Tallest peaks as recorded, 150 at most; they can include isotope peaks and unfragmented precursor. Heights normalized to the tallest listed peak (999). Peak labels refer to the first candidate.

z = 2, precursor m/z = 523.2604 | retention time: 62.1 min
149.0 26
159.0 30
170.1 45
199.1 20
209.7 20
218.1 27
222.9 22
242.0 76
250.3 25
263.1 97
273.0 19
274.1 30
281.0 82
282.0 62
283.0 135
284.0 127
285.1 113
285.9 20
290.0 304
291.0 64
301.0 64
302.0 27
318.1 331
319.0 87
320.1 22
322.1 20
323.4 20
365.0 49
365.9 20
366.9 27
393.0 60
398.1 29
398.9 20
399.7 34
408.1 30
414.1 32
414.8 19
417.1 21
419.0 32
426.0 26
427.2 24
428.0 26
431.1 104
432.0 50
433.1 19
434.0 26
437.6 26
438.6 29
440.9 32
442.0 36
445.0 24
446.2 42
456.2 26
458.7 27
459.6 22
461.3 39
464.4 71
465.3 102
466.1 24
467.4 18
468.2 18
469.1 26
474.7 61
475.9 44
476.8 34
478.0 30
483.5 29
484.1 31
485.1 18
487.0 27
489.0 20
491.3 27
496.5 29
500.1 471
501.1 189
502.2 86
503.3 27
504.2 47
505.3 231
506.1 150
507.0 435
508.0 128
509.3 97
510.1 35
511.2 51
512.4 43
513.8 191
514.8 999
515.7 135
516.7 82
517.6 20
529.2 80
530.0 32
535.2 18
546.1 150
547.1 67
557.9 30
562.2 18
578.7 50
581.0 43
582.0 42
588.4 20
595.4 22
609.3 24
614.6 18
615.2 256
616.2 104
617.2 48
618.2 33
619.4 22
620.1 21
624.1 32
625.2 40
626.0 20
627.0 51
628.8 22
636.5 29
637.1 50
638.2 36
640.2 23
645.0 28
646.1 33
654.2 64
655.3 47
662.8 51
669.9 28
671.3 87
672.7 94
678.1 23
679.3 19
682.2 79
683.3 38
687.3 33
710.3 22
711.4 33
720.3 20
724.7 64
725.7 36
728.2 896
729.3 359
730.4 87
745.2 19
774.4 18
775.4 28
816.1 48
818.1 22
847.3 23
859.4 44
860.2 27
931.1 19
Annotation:
500.1	y4
615.2	y5 +D
728.2	y6 +L
859.4	y7 +M
318.1	b2 +WM
431.1	b3 +L
546.1	b4 +D
710.3	y6-H2O
625.2	b5-H2O
290.0	y2 or a2
501.1	y4 M+1
547.1	b4 M+1
616.2	y5 M+1
626.0	b5-H2O M+1
729.3	y6 M+1
860.2	y7 M+1
Match: WMLDPLDR
Posterior probability: 98%
Runners-up: none close
Modified residues: none; Elemental formula: C47H72N12O13S; Theoretical neutral mass: 1044.5063 Da; Mass error: -0.0 ppm; Bonds covered: 4 of 7; Residues whose order the peaks leave open: P5-R8

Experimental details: Peptides were produced with trypsin as the protease. How were the ions fragmented? By CID. Fragment masses are of low resolution, good to about 0.5 m/z.